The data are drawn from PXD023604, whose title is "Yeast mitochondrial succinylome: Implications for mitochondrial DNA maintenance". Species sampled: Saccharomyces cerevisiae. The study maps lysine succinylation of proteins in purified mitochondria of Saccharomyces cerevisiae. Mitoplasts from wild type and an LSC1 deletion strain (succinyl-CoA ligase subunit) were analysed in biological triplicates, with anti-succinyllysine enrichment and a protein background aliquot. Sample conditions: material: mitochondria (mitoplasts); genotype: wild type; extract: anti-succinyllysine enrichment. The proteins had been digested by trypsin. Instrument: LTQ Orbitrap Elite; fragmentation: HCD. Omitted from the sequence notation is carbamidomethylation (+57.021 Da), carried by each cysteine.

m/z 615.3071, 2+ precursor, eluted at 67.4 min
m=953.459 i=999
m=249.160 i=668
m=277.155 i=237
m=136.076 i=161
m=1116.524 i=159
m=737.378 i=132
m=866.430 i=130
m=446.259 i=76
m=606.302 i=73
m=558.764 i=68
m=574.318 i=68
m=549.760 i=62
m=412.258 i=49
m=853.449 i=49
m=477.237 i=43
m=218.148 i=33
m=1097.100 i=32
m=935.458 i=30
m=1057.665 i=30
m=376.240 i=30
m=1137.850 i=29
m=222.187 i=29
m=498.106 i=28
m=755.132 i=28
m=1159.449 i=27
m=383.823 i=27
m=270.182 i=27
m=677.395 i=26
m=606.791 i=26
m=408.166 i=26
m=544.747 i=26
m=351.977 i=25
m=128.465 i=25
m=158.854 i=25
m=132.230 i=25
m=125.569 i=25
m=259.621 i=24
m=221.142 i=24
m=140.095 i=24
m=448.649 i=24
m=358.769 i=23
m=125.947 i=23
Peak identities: y_7+ 953.459 | a_2+ 249.160 | b_2+ 277.155 | immonium Y 136.076 | y_8+ 1116.524 | y_5+ 737.378 | y_6+ 866.430 | y_3+ 446.259 | parent-H2O++ 606.302 | y_8++ 558.764 | y_4+ 574.318 | y_8-H2O++ 549.760 | y_7++ 477.237 | y_2+ 218.148 | y_7-H2O+ 935.458 | parent-NH3++ 606.791
Peptide call: LYSEYQK(succ)AK
Confidence: leaning
Not ruled out: LYSEYQKAK(succ) [doubtful]
These differ only in where the modification sits.